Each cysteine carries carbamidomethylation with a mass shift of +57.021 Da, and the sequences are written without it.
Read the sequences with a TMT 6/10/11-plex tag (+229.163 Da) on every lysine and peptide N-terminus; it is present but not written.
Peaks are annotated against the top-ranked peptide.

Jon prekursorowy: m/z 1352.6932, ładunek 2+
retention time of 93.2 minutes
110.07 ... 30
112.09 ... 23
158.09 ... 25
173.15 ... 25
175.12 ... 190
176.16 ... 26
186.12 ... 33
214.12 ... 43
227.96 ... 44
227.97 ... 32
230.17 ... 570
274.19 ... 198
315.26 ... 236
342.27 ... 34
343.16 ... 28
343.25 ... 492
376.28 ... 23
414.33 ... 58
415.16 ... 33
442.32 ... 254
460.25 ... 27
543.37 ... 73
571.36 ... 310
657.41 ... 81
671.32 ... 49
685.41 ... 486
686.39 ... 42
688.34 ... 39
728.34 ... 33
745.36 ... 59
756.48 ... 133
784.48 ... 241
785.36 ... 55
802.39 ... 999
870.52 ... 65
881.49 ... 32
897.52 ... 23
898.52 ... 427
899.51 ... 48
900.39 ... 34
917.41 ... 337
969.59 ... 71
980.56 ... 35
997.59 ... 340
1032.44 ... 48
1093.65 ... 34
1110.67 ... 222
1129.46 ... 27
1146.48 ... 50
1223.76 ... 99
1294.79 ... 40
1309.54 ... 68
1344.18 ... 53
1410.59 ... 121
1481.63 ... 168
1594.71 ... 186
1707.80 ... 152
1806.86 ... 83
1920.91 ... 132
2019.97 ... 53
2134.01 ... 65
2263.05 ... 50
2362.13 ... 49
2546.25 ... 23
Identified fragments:
175.12	y1
274.19	y2
460.25	y4
688.34	y6
745.36	y7
802.39	y8
917.41	y9
1032.44	y10
1146.48	y11
1309.54	y12
1410.59	y13
1481.63	y14
1594.71	y15
1707.80	y16
1806.86	y17
1920.91	y18
2019.97	y19
2134.01	y20
2263.05	y21
2362.13	y22
343.25	b1
442.32	b2
571.36	b3
685.41	b4
784.48	b5
898.52	b6
997.59	b7
1110.67	b8
1223.76	b9
1294.79	b10
158.09	y1-NH3
671.32	y6-NH3
728.34	y7-NH3
785.36	y8-NH3
900.39	y9-NH3
1129.46	y11-NH3
881.49	b6-NH3
980.56	b7-NH3
1093.65	b8-NH3
315.26	a1
414.33	a2
543.37	a3
657.41	a4
756.48	a5
870.52	a6
969.59	a7
1344.18	parent-NH3++
186.12	NV-CO internal
214.12	NV internal
343.16	VEN internal
415.16	PMGE internal
112.09	imm R-NH3
230.17	whole tag
Peptide call: IVENVNVIIATYNDDGGPMGEVR (0.99)
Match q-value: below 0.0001 | Protein: Eukaryotic translation elongation factor 2 (eEF2, P13060) | Location: 185-207 | Species: Drosophila melanogaster | Observed mass: 2703.372 Da | Order taken from the database: P18-M19, G20-E21

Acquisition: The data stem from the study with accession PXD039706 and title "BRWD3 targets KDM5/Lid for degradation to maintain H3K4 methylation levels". Material from Drosophila melanogaster was analysed. Sample conditions: material: embryos; time: 18-24 h after egg laying; extract: anti-HA immunoprecipitation; mixed conditions: BRWD3-HA IP and Oregon-R control IP, 3 replicates each. Protein digestion was performed with trypsin. Note that the data were acquired on Orbitrap Fusion with HCD fragmentation.